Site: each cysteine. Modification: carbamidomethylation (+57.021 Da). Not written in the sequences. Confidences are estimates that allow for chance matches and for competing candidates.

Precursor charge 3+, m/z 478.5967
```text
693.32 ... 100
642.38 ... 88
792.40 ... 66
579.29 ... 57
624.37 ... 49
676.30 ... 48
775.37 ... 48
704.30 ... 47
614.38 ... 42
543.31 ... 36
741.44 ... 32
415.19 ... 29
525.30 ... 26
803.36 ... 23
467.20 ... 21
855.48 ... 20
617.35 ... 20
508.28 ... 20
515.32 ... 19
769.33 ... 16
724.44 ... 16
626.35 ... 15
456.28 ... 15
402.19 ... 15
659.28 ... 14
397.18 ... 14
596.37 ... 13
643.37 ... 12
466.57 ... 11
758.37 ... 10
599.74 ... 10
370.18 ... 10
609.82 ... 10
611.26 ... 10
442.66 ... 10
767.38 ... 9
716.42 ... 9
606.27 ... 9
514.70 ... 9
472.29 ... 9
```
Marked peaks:
579.29 y4
693.32 y5 +N
792.40 y6 +V
456.28 b4
543.31 b5 +S
642.38 b6 +V
741.44 b7 +V
855.48 b8 +N
415.19 y3-NH3
676.30 y5-NH3
775.37 y6-NH3
525.30 b5-H2O
624.37 b6-H2O
614.38 a6
Assignment: KLVDSVVNFQER
Conf.: 90%
Theoretical neutral mass: 1432.7674 Da; Share of listed intensity explained: 63%; Bond coverage: 5 of 11; Measured neutral mass: 1432.768 Da; Residues whose order the peaks leave open: K1-D4, F9-R12

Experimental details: The proteins underwent trypsin digestion. Tandem mass spectra were obtained on timsTOF Pro.